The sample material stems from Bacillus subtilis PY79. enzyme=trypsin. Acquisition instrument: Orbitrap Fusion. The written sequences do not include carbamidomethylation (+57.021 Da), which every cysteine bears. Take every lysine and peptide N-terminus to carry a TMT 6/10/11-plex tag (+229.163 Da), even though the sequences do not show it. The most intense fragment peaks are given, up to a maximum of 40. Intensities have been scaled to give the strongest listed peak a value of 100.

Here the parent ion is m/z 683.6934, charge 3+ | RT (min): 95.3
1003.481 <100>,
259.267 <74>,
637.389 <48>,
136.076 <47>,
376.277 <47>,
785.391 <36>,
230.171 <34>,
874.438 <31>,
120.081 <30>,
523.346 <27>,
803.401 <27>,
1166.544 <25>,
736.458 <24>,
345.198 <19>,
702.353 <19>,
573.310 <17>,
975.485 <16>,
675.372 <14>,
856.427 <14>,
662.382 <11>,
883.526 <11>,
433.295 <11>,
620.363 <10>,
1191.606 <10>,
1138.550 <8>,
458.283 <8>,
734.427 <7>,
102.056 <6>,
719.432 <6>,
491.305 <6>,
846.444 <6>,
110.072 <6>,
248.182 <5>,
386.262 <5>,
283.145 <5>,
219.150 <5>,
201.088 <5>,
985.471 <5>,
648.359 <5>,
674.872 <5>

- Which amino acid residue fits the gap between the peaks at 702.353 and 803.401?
  Gap: 101.048 | Match: threonine (T) | Residue mass: 101.048

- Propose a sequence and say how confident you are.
  N[Deamidated]IDETAEYFVNFK 99%

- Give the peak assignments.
  376.277 is y1 | 523.346 is y2 | 637.389 is y3 | 736.458 is y4 | 883.526 is y5 | 345.198 is b1 | 458.283 is b2 | 573.310 is b3 | 702.353 is b4 | 803.401 is b5 | 874.438 is b6 | 1003.481 is b7 | 1166.544 is b8 | 620.363 is y3-NH3 | 719.432 is y4-NH3 | 785.391 is b5-H2O | 856.427 is b6-H2O | 985.471 is b7-H2O | 846.444 is a6 | 975.485 is a7 | 1138.550 is a8 | 201.088 is int(AE) | 102.056 is imm E | 120.081 is imm F | 136.076 is imm Y | 230.171 is whole tag